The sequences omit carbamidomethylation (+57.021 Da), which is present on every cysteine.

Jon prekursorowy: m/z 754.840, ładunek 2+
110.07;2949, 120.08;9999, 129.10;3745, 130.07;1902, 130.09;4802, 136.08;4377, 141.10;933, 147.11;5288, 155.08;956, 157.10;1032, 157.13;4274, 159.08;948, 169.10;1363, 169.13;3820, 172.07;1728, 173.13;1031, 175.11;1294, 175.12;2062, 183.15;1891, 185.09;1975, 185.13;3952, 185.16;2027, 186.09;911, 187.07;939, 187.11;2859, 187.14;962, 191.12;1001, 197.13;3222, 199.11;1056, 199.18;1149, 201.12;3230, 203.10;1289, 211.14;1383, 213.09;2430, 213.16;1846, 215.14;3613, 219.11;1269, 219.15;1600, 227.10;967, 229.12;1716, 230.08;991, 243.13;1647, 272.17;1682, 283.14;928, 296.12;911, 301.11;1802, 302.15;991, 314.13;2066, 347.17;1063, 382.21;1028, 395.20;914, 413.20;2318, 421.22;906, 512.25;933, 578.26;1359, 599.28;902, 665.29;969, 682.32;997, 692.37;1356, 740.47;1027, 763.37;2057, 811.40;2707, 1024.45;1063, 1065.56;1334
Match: LANGEFDYSFW[Dioxidation]K
Confidence: 40%
Next best: n/a
Neutral mass: 1507.665 Da
What each peak is: 120.08 -> imm. F, 129.10 -> y1-H2O, 130.09 -> y1-NH3, 136.08 -> imm. Y, 147.11 -> y1, 157.13 -> a2, 185.13 -> b2, 301.11 -> internal-NGE, 347.17 -> y2-H2O, 512.25 -> y3, 599.28 -> y4

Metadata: Species in the dataset: Caenorhabditis elegans and Homo sapiens. Protein cleavage by trypsin. Fragmentation was carried out by HCD, with Q Exactive HF as the instrument.